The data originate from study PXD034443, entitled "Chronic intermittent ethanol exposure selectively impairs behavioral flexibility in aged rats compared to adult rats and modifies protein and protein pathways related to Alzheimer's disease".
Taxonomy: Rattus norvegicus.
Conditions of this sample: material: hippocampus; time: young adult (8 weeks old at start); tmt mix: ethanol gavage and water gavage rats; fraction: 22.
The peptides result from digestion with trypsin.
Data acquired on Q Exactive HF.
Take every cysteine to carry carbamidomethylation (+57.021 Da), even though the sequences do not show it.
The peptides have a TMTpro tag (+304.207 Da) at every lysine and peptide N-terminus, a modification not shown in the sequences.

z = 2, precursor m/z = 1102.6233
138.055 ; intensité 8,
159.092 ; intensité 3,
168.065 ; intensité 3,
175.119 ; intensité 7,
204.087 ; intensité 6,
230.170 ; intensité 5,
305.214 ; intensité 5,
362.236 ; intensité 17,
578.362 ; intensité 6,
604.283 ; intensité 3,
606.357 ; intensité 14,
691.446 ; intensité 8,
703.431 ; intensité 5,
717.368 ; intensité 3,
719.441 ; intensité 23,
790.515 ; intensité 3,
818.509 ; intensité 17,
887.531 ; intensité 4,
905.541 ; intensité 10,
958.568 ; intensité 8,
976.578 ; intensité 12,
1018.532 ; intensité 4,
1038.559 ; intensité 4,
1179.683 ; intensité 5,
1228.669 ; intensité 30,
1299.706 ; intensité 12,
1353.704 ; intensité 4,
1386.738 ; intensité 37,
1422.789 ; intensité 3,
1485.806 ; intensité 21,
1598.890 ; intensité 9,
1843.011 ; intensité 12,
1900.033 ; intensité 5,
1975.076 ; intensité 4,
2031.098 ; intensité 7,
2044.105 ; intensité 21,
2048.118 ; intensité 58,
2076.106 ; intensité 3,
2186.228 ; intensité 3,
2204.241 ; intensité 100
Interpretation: GPFLVSAPLSTIINWER, 99%
Modified residues: only the fixed ones
Molecular formula: C97[13C]7H163N23[15N]2O27
Calculated monoisotopic mass: 2203.2326 Da
Mass error: -0.2 ppm
Bond coverage: 10 of 16
Stretches of unproven order: P2-F3, P8-L9, S10-I12, N14-E16
Ions assigned:
* 2204.241 = precursor
* 1386.738 = y12
* 1228.669 = y10
* 719.441 = b4
* 1485.806 = y13
* 818.509 = b5
* 362.236 = b1
* 606.357 = b3
* 1843.011 = y16
* 1299.706 = y11
* 976.578 = b7
* 905.541 = b6
* 1598.890 = y14
* 691.446 = a4
* 958.568 = b7-H2O
* 175.119 = y1
* 578.362 = a3
* 305.214 = tag ion
* 887.531 = b6-H2O
* 1018.532 = y8
* 159.092 = W immonium
* 790.515 = a5
* 604.283 = y4
* 717.368 = y5